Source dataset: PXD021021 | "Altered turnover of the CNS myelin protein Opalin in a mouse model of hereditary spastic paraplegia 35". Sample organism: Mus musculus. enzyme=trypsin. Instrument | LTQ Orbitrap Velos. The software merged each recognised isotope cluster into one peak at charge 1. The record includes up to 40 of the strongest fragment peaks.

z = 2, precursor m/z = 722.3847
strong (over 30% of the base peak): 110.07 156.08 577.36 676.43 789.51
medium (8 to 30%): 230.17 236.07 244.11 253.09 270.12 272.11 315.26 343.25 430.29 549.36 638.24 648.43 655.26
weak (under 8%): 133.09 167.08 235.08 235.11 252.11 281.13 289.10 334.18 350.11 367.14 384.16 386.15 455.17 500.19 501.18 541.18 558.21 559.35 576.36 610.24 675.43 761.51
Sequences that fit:
1. [TMT6plex]-ISFVIPC[Propionamide]NNH 0.99
Modified residues: a TMT 6/10/11-plex tag on the N-terminus and propionamide on C7 | Chemical formula: C62[13C]4H103N16[15N]O17S | Precursor error: +0.4 ppm | Organism: Mus musculus | Residues whose order the peaks leave open: none
Ion assignments: 110.07 imm(H), 156.08 y1+, 230.17 tag ion, 235.11 int. SF, 244.11 int. PC[Propionamide]-CO, 252.11 y2-H2O+, 253.09 y2-NH3+, 270.12 y2+, 272.11 int. PC[Propionamide], 289.10 int. C[Propionamide]N, 315.26 a1+, 334.18 int. SFV, 343.25 b1+, 367.14 y3-NH3+, 384.16 y3+, 386.15 int. PC[Propionamide]N, 430.29 b2+, 500.19 int. PC[Propionamide]NN, 541.18 y4-NH3+, 549.36 a3+, 558.21 y4+, 559.35 b3-H2O+, 577.36 b3+, 638.24 y5-NH3+, 648.43 a4+, 655.26 y5+, 676.43 b4+, 761.51 a5+, 789.51 b5+